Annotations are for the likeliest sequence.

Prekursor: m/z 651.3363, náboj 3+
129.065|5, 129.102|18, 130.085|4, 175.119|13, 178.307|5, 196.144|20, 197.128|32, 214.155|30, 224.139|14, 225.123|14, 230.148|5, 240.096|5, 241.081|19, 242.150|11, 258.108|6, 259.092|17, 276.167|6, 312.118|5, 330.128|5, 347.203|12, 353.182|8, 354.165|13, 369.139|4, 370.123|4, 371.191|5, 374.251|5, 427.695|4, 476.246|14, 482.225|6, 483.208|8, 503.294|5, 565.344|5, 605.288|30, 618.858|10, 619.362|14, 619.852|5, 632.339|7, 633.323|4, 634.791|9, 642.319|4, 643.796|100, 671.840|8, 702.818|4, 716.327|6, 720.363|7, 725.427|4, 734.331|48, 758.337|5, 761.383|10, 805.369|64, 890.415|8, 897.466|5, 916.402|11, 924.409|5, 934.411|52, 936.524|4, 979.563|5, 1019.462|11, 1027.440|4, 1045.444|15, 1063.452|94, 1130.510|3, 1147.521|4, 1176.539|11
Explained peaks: 175.119: y1, 897.466: y7, 671.840: y11^2, 720.363: y12^2, 242.150: b2, 224.139: b2-H2O, 225.123: b2-NH3, 214.155: a2
Top hit: IQPSSPPPNHPNNHLFR (confidence 90%)
Modified residues: none | Theoretical neutral mass: 1950.9813 Da | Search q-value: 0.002 | Measured neutral mass: 1950.987 Da | Stretches of unproven order: I1-Q2, P3-S5, P7-H10, P11-F16

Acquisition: Digestion protease: trypsin. Acquired on Orbitrap Fusion Lumos with HCD.